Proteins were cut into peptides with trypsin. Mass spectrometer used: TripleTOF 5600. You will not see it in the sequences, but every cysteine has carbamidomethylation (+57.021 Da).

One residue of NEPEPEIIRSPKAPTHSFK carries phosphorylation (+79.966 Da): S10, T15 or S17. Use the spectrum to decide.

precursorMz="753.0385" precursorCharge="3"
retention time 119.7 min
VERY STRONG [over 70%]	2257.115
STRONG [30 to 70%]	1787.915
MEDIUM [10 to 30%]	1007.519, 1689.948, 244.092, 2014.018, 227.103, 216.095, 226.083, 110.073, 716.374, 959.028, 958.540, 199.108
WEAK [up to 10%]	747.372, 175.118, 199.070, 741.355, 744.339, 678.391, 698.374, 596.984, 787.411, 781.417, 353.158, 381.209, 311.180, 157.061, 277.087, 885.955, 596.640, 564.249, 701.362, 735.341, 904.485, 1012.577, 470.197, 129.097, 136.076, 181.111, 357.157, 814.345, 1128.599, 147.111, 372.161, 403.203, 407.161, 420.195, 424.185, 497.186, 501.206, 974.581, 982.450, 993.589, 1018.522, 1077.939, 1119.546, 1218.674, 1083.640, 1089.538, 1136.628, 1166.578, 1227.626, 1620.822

Assigned site S10: NEPEPEIIRS[Phospho]PKAPTHSFK. The assignment to S10 agrees with y7 at 787.411 and y9 at 1012.577, while the assignment to T15 does not. Putting the modification on S10 matches y3 at 381.209, y7 at 787.411 and y9 at 1012.577; putting it on S17 does not.

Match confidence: almost certain
Matched peaks: y1 (147.111), y3 (381.209), y6 (716.374), y7 (787.411), y9 (1012.577), y13²⁺ (781.417), y15 (1787.915), y17 (2014.018), y17²⁺ (1007.519), b2 (244.092), b4 (470.197), b17²⁺ (982.450), y6-H2O (698.374), y15-H3PO4 (1689.948), y15-NH3²⁺ (885.955), y17-H3PO4²⁺ (958.540), b2-H2O (226.083), a2 (216.095), p-NH3³⁺ (747.372), p (2257.115), internal PT (199.108), internal EP (227.103), imm. H (110.073)